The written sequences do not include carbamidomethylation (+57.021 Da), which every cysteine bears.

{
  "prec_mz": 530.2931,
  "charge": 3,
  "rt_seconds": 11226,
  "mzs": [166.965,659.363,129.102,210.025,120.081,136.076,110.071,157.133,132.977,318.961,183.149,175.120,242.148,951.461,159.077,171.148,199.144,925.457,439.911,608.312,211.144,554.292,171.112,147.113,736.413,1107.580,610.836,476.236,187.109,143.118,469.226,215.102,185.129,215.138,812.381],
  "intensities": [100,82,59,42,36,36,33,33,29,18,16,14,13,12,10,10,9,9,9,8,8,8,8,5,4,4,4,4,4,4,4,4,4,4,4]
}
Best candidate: TGIPLEEIKQAFSR
Conf.: very high, 99%
Formula: C71H117N19O22
Error: -2.9 ppm
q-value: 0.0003
Protein: Redox-sensitive transcriptional activator SoxR (soxR, Q88L75)
Species: Pseudomonas putida
Neutral mass: 1587.857 Da
Order taken from the database: T1-G2, E6-I8, Q10-S13
Fragment assignments:
120.081,imm F
159.077,b2
175.120,y1
439.911,y11^3+
554.292,y9^2+
608.312,y5
610.836,y10^2+
659.363,y11^2+
736.413,y6
1107.580,y9

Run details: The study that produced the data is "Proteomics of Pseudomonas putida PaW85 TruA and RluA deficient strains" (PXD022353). The origin of the sample is Pseudomonas putida KT2440. Conditions of this sample: strain: PaW85 (KT2440 isogenic); material: whole cells; genotype: wild type; medium: M9 glucose + casamino acids; time: mid-log phase. The peptides come from proteins digested with trypsin. Spectrometer: LTQ Orbitrap XL.